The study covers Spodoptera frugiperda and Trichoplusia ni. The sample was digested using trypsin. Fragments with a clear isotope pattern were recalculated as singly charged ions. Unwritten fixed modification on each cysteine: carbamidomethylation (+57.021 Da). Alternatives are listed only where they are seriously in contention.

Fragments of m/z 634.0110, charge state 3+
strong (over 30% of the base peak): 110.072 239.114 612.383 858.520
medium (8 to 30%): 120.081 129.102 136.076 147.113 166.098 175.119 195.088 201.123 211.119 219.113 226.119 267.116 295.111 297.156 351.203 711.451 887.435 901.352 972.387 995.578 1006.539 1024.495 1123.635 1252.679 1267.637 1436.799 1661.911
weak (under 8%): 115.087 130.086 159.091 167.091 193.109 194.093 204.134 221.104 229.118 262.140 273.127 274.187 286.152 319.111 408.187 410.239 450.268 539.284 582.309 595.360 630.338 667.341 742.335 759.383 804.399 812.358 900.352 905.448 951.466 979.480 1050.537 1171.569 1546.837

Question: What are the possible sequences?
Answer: HTPQALEQHFVPLVQR (confident, 99%)

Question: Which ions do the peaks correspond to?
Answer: 110.072 = Imm-H | 612.383 = y5 | 239.114 = b2 | 858.520 = y7 | 711.451 = y6 | 175.119 = y1 | 995.578 = y8 | 887.435 = b8-H2O | 297.156 = int. PQA | 226.119 = int. PQ | 1024.495 = b9-H2O | 211.119 = a2 | 1661.911 = y14 | 120.081 = Imm-F | 1436.799 = y12 | 1123.635 = y9 | 1252.679 = y10 | 905.448 = b8 | 759.383 = b7-H2O | 595.360 = y5-NH3 | 630.338 = b6-H2O | 1171.569 = b10-H2O | 221.104 = b2-H2O | 410.239 = int. PQAL | 539.284 = int. PQALE | 1546.837 = y13-H2O | 286.152 = y2-NH3 | 667.341 = int. PQALEQ

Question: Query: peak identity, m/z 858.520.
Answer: Peak at m/z 858.520, assigned y7: the last 7 residues (FVPLVQR), charge 1+.

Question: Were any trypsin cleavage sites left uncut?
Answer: No, none.

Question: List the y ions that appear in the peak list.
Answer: y1, y5, y6, y7, y8, y9, y10, y12 and y14.

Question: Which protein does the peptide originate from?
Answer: Protein phosphatase PP2A regulatory subunit A (LOC118270367, A0A9R0D6C8, Spodoptera frugiperda), residues 121 to 136 (shared; other genes: 2).